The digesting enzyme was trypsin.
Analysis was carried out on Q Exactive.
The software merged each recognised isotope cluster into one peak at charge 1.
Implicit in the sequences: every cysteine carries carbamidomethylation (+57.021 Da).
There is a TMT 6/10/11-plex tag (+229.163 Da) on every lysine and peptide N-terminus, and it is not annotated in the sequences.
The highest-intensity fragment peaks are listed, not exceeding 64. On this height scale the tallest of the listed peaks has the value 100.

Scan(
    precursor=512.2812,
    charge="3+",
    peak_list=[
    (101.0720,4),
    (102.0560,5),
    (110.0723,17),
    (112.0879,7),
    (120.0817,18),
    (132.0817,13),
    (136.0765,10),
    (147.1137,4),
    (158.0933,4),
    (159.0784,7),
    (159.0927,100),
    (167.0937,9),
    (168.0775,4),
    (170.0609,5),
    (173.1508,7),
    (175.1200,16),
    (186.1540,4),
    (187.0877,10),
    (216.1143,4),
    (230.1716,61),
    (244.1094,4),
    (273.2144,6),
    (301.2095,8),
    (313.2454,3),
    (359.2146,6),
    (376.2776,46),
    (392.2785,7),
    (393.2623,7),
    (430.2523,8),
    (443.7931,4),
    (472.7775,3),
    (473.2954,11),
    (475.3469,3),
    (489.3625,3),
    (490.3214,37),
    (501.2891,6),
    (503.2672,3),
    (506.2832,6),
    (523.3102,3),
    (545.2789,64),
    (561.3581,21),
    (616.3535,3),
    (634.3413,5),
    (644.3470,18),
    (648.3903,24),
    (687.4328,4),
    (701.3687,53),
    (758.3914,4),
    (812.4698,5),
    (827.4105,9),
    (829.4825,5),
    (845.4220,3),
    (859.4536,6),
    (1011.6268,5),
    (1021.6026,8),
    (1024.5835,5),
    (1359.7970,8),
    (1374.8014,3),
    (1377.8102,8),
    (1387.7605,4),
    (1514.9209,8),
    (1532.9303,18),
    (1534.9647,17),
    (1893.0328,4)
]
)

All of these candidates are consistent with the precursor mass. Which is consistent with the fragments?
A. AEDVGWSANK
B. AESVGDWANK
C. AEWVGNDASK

A. Matched b and y ions by option: 9 for A, 6 for B and 3 for C.

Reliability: 0.99
Fragment ions:
376.28,y1+
490.32,y2+
561.36,y3+
648.39,y4+
301.21,b1+
430.25,b2+
545.28,b3+
644.35,b4+
701.37,b5+
473.30,y2-NH3+
273.21,a1+
616.35,a4+
506.28,precursor-H2O+++
159.08,int. SA
216.11,int. GW-CO
244.11,int. GW
102.06,immonium E
159.09,immonium W
230.17,whole tag